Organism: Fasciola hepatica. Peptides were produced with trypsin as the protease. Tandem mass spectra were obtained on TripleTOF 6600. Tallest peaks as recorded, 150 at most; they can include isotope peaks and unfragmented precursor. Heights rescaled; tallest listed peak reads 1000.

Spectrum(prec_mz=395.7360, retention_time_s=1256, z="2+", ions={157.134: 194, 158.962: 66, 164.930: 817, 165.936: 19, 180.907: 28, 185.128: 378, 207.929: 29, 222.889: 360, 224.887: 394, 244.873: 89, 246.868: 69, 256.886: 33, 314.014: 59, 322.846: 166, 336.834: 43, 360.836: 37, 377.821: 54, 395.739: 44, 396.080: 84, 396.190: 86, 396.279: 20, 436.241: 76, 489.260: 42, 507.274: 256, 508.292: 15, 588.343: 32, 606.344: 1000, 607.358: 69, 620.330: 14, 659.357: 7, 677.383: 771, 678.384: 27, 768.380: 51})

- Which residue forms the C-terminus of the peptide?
  K, that is, lysine.

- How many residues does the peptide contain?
  8 amino acid residues.

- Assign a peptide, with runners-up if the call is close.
  IAVATTSK
How sure: 99%
Other possibilities: n/a

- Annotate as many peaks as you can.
  y6: 606.344
y7: 677.383
b2: 185.128
y5: 507.274
a2: 157.134
y4: 436.241
y6 iso1: 607.358
parent^2: 395.739
y5-18: 489.260
y6-18: 588.343
y7 iso1: 678.384

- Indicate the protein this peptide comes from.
  G8 domain-containing protein (D915_000873, A0A4E0S3Z0), residues 2408 to 2415.